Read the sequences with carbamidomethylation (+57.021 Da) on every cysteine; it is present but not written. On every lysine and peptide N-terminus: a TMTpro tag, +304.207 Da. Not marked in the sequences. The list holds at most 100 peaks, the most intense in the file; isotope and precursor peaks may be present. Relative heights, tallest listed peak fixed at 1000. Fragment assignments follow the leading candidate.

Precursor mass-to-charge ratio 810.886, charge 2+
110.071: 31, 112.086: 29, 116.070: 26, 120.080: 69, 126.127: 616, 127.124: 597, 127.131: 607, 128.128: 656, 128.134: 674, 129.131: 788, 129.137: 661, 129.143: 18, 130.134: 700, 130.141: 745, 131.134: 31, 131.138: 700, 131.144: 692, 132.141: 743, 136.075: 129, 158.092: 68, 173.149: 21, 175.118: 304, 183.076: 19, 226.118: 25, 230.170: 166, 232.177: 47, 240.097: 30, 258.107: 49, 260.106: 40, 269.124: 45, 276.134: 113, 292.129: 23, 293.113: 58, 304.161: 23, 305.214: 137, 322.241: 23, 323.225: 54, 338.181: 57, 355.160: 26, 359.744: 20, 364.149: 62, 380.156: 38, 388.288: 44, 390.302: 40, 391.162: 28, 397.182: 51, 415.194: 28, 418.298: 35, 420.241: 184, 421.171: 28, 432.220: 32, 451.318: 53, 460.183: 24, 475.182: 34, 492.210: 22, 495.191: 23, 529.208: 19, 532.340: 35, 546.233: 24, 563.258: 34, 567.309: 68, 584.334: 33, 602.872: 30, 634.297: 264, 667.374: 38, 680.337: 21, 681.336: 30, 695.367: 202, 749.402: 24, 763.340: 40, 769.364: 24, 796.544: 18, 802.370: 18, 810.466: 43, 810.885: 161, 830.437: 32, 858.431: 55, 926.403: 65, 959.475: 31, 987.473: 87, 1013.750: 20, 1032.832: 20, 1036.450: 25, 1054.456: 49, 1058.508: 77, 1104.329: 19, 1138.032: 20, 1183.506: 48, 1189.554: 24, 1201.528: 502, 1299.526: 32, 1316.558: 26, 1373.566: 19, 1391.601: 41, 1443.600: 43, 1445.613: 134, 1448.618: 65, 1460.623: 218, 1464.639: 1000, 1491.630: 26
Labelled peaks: 129.131 is tag reporter, 130.141 is tag reporter, 132.141 is tag reporter, 131.138 is tag reporter, 130.134 is tag reporter, 131.144 is tag reporter, 128.134 is tag reporter, 129.137 is tag reporter, 128.128 is tag reporter, 126.127 is tag reporter, 127.131 is tag reporter, 127.124 is tag reporter, 1201.528 is y9, 175.118 is y1, 634.297 is y5, 695.367 is b3, 420.241 is b1, 810.885 is precursor++, 305.214 is cleaved tag, 136.075 is Imm-Y, 987.473 is b5, 1058.508 is b6, 120.080 is Imm-F, 567.309 is b2, 158.092 is y1-NH3, 926.403 is y7, 364.149 is int(YEA), 858.431 is b4, 1054.456 is y8, 763.340 is y6, 667.374 is a3, 563.258 is y4, 432.220 is y3, 830.437 is a4, 131.134 is tag reporter, 959.475 is a5, 112.086 is Imm-R-NH3, 421.171 is int(QYE), 415.194 is y3-NH3, 1036.450 is y8-H2O, 460.183 is int(EAMQ), 546.233 is y4-NH3, 1189.554 is b7, 495.191 is int(YEAM), 304.161 is y2, 492.210 is int(QYEA), 802.370 is precursor-NH3++, 129.143 is tag reporter
Assignment: DFQYEAMQER [0.99]
Elemental formula: C64[13C]7H106N16[15N]2O23S
Monoisotopic mass: 1619.7574 Da
Bond coverage: 9 of 9
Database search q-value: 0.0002
Species: Mus musculus

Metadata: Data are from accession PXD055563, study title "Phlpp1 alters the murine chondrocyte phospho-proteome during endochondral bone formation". Sample from Mus musculus. Proteolysis: trypsin. Data were collected on Orbitrap Fusion Lumos.